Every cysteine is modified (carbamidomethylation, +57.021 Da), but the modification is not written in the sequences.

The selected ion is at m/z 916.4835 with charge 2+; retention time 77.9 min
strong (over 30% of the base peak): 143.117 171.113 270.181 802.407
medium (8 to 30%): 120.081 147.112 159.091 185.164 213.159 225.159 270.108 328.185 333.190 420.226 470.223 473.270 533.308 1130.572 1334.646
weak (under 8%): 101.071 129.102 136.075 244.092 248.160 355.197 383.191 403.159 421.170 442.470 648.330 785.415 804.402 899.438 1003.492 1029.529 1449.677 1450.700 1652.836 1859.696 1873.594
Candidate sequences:
1. AVVLDGFTLNPGDLSWK [0.99]
Modifications: none | Formula: C85H130N20O25 | Precursor mass error: +0.5 ppm | Precursor neutral mass: 1830.952 Da
Assigned peaks: 120.081 [Imm-F], 129.102 [y1-H2O], 143.117 [a2], 147.112 [y1], 159.091 [Imm-W], 171.113 [b2], 185.164 [internal-VL-CO], 213.159 [internal-VL], 270.108 [internal-PGD], 270.181 [b3], 328.185 [internal-VLD], 333.190 [y2], 383.191 [internal-PGDL], 420.226 [y3], 421.170 [internal-DGFT], 470.223 [internal-PGDLS], 533.308 [y4], 648.330 [y5], 785.415 [b8-H2O], 802.407 [y7], 899.438 [y8-NH3], 1029.529 [y9], 1130.572 [y10], 1449.677 [y13]

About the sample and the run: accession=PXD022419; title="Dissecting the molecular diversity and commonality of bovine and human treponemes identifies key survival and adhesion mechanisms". Sample conditions: material: cell pellet. The protease here was trypsin. Measured on Q Exactive.